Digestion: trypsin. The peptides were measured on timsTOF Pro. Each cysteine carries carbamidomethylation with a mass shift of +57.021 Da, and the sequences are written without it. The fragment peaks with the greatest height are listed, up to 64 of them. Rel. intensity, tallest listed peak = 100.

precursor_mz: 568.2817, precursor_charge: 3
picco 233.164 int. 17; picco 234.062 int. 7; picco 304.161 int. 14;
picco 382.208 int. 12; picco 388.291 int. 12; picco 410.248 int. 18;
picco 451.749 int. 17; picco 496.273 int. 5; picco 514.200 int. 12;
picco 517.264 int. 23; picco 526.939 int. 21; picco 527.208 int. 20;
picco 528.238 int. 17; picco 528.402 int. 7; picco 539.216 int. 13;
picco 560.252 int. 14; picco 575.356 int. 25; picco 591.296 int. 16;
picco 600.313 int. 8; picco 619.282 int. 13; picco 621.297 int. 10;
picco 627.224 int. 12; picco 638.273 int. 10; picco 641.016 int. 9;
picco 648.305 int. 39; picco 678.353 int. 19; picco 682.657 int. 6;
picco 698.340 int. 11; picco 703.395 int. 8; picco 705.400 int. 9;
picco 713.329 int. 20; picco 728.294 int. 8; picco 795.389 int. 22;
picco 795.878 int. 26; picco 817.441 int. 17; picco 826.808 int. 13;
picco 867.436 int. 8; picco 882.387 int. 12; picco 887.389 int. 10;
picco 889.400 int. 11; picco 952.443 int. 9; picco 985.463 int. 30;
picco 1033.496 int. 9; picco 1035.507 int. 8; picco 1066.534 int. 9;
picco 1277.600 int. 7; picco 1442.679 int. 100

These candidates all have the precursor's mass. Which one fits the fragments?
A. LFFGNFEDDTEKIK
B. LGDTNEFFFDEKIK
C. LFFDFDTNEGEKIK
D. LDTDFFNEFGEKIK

Best fit: C
b and y ions matched in the spectrum: 4 for A, 2 for B, 8 for C and 2 for D.

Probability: 99%
Interpreted peaks: 233.164 a2, 388.291 y3, 517.264 y9^2, 648.305 y11^2, 703.395 y6, 713.329 b12-H2O^2, 795.389 y13^2, 817.441 y7, 1033.496 y9, 1277.600 y11-H2O, 1442.679 y12